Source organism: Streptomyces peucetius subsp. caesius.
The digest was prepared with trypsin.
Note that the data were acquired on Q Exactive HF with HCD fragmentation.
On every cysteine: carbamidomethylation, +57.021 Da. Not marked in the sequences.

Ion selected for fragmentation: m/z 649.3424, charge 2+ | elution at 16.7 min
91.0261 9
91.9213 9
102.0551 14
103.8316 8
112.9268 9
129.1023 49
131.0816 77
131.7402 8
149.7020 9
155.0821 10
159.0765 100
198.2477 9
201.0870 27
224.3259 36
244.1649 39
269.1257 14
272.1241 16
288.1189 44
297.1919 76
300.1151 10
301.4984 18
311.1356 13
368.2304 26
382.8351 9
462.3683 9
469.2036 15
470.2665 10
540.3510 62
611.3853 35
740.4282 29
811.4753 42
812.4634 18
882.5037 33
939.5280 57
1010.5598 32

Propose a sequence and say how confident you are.
SAEAGAAEAPAKPK, 99%

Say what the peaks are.
102.0551 imm. E | 129.1023 y1-H2O | 131.0816 a2 | 159.0765 b2 | 201.0870 internal-AE | 244.1649 y2 | 272.1241 internal-AEA | 288.1189 b3 | 297.1919 internal-PAK | 368.2304 internal-APAK | 469.2036 b6-H2O | 470.2665 y10^2 | 540.3510 y5 | 611.3853 y6 | 740.4282 y7 | 811.4753 y8 | 882.5037 y9 | 939.5280 y10 | 1010.5598 y11

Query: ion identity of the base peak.
The annotation at m/z 159.0765 is b2, which stands for the first 2 residues (SA), charge 1+.